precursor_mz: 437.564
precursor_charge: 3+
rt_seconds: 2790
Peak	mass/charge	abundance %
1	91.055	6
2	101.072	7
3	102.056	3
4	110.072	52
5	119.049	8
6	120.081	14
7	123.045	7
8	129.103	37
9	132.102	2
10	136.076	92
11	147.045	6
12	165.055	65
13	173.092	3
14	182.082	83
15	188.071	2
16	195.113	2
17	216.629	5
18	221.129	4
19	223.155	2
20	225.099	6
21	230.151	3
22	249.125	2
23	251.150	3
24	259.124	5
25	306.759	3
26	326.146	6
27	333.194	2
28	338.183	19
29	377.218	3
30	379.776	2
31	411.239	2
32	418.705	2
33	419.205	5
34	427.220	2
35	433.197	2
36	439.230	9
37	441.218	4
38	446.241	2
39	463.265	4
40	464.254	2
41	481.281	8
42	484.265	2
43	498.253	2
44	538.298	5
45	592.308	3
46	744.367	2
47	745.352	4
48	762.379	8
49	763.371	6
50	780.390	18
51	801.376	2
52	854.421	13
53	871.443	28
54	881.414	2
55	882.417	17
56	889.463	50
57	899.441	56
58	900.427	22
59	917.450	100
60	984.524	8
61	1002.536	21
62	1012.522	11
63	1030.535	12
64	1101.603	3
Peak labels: 101.072 -> imm Q, 110.072 -> imm H, 120.081 -> imm F, 136.076 -> imm Y, 182.082 -> y1, 221.129 -> int(TF-CO), 223.155 -> int(HL-CO), 225.099 -> int(SH), 230.151 -> b2, 249.125 -> int(TF), 251.150 -> int(HL), 326.146 -> int(TSH), 338.183 -> int(SHL), 377.218 -> b3, 439.230 -> int(TSHL), 446.241 -> b4-H2O, 464.254 -> b4, 592.308 -> b5, 762.379 -> b7-H2O, 763.371 -> b7-NH3, 780.390 -> b7, 899.441 -> b8-H2O, 900.427 -> b8-NH3, 917.450 -> b8, 1002.536 -> a9, 1012.522 -> b9-H2O, 1030.535 -> b9
First choice: KTFSQTSHLVY
Estimated probability: 99%
Matched intensity: 63%; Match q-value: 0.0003; Measured neutral mass: 1309.670 Da; Order taken from the database: K1-T2, T6-S7

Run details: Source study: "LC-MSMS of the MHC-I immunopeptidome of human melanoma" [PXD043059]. Sample species: Homo sapiens. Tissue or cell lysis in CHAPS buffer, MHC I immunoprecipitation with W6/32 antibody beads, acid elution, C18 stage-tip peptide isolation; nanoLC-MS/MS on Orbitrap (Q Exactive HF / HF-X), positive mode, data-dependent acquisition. Sample details: extract: MHC class I immunoprecipitated peptides. The peptides were measured without protease digestion.